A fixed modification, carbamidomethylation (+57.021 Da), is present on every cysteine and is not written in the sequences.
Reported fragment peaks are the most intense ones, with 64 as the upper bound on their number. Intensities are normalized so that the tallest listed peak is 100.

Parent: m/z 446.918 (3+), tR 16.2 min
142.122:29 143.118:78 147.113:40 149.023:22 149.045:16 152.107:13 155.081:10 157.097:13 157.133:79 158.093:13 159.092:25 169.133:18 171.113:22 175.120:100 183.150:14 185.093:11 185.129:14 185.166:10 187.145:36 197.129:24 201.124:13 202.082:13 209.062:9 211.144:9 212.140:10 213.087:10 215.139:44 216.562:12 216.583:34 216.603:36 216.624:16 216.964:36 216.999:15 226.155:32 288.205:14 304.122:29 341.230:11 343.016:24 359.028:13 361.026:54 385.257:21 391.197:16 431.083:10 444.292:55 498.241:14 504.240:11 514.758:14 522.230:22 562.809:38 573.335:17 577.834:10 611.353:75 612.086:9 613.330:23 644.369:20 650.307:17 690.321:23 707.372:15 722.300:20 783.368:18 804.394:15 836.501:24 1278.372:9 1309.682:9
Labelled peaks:
158.093 y1-NH3
175.120 y1
187.145 a2
197.129 b2-H2O
215.139 b2
288.205 y2
385.257 y3
562.809 y10 2+
611.353 y5
613.330 y11 2+
836.501 y7
Ranked matches: {"LTSNSPKPEPLR": "confident, 99%"}
Monoisotopic mass: 1337.7303 Da | Matched intensity: 27% | Bonds covered: 7 of 11 | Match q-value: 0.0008 | Order not fixed by the main ion series: S3-S5, P6-K7, P8-E9

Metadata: Biological source: Bos taurus. Sample conditions: material: anterior pituitary; treatment: high plane of nutrition; time: 21 weeks of age. The proteins had been digested by trypsin. Peptides were fragmented with HCD and the spectra were recorded on Q Exactive HF.